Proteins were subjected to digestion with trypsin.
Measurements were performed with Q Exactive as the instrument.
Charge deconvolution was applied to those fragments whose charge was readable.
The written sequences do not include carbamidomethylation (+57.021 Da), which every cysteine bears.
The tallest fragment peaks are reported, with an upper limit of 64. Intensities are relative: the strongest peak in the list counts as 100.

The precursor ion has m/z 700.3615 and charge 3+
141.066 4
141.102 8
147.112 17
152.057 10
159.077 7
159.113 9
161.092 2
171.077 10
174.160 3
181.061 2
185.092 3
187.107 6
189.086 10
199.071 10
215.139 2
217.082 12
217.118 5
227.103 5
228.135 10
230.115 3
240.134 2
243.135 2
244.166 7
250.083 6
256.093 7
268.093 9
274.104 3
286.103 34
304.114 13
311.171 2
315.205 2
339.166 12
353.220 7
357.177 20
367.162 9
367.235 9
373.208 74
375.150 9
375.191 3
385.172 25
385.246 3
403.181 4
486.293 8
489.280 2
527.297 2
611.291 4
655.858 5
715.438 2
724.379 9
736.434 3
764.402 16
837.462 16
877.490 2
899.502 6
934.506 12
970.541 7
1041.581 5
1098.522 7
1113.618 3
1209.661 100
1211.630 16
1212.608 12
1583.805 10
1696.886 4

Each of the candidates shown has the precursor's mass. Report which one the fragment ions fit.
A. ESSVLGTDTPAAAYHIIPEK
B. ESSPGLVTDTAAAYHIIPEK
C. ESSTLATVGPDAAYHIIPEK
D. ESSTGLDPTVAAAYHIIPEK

Option A. How many b and y ions match? 15 for A, 10 for B, 10 for C and 10 for D.

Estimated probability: 99%
Fragment annotation:
y1	147.112
y3	373.208
y3++	187.107
y4	486.293
y6	736.434
y7	899.502
y8	970.541
y9	1041.581
y11	1209.661
y12++	655.858
y15	1583.805
y16	1696.886
b2	217.082
b3	304.114
b4	403.181
b2-H2O	199.071
b3-H2O	286.103
b4-H2O	385.172
a2	189.086
GT-H2O internal	141.066
GT internal	159.077
PE internal	227.103
PAA internal	240.134
GTD-H2O internal	256.093
GTD internal	274.104
PAAA internal	311.171
GTDT internal	375.150
YHII internal	527.297
PAAAYH internal	611.291